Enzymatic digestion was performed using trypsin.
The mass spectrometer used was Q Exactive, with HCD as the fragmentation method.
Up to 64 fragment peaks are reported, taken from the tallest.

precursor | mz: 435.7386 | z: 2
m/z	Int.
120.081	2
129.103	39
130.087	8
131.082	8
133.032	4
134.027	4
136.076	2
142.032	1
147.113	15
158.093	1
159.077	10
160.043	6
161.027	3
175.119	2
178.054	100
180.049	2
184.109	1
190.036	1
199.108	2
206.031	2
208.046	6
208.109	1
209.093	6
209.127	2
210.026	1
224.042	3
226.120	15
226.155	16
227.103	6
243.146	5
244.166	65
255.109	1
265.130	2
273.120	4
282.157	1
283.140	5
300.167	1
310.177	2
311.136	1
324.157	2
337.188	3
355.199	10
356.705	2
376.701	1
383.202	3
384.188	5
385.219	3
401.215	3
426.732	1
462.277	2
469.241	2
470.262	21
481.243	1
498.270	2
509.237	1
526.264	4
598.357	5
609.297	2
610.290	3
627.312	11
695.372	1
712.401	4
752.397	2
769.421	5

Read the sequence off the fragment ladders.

The precursor's neutral mass is 869.463 Da, given m/z 435.7386 and charge 2+.

y-ion series, C-terminus onward, starting at 19.018 (water plus a proton):
y1 147.113: +128.095 = K
y2 244.166: +97.053 = P
y4 470.262: +226.096 = a gap that fits E + P (order open)
y5 598.357: +128.095 = K
y6 712.401: +114.044 = N
y7 769.421: +57.020 = G
The gap from the last y ion to the whole peptide (MH+) is 101.05, which corresponds to T

Take a proton (1.007) as the start and read the b series from the N-terminus:
b2 159.077: +158.070 = a gap that fits A + S, or G + T (order open)
b3 273.120: +114.043 = N
b4 401.215: +128.095 = K
b5 498.270: +97.055 = P
b6 627.312: +129.042 = E
From the last b ion to the whole peptide (MH+, less water): 225.15 = a gap that fits K + P (order open)

Match = TGNKPEPK, mass (calc.) = 869.461 Da.

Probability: 99%
Peaks accounted for: 147.113: y(1), 244.166: y(2), 470.262: y(4), 598.357: y(5), 712.401: y(6), 356.705: y(6)(2+), 769.421: y(7), 385.219: y(7)(2+), 159.077: b(2), 273.120: b(3), 401.215: b(4), 498.270: b(5), 627.312: b(6), 129.103: y(1)-H2O, 130.087: y(1)-NH3, 226.155: y(2)-H2O, 355.199: y(3)-H2O, 695.372: y(6)-NH3, 752.397: y(7)-NH3, 376.701: y(7)-NH3(2+), 255.109: b(3)-H2O, 383.202: b(4)-H2O, 384.188: b(4)-NH3, 481.243: b(5)-NH3, 609.297: b(6)-H2O, 610.290: b(6)-NH3, 131.082: a(2), 426.732: parent-H2O(2+), 199.108: int PE-CO, 209.093: int PE-H2O, 227.103: int PE, 243.146: int NK, 300.167: int GNK, 324.157: int PEP, 469.241: int NKPE